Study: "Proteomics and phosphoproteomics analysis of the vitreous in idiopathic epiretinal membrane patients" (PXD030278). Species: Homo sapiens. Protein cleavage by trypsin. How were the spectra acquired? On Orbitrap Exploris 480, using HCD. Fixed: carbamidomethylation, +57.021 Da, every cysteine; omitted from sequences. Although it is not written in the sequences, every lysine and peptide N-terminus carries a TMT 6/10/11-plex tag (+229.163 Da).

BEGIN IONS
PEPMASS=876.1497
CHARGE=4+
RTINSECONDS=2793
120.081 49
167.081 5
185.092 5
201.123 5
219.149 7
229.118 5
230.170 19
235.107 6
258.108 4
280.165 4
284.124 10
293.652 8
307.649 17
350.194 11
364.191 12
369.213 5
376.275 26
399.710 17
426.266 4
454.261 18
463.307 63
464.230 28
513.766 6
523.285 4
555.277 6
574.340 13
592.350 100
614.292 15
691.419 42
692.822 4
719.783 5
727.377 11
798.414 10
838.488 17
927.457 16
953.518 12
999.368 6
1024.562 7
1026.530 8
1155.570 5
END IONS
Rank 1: SHCIAEVENDEM(ox)PADLPSLAADFVESK and an iron(III) ion in place of three protons (+52.911 Da), position not fixed by the fragments
Chance of being right: 55%
Also possible: SHCIAEVENDEMP(ox)ADLPSLAADFVESK with an iron(III) ion in place of three protons (+52.911 Da); the site is not settled, 20%; SHCIAEVENDEMPADLP(ox)SLAADFVESK and an iron(III) ion in place of three protons (+52.911 Da), position not fixed by the fragments, 15%
The doubt is over which residue is modified.
Organism: Homo sapiens; Precursor neutral mass: 3500.570 Da
Peak annotations (first sequence): y_3 at 592.350, y_2 at 463.307, F immonium at 120.081, y_4 at 691.419, b_6++ at 464.230, y_1 at 376.275, cleaved tag at 230.170, b_2 at 454.261, b_3++ at 307.649, b_5++ at 399.710, y_5 at 838.488, b_6 at 927.457, b_3 at 614.292, y_3-H2O at 574.340, y_6 at 953.518, b_4++ at 364.191, b_4 at 727.377, internal PAD at 284.124, b_5 at 798.414, b_7 at 1026.530, internal PSLAAD at 555.277, b_7++ at 513.766, internal PSLA at 369.213, internal SL at 201.123, internal EV at 229.118, b_8 at 1155.570, internal PS at 185.092, internal PS-H2O at 167.081, b_10++ at 692.822, internal AAD at 258.108, a_2 at 426.266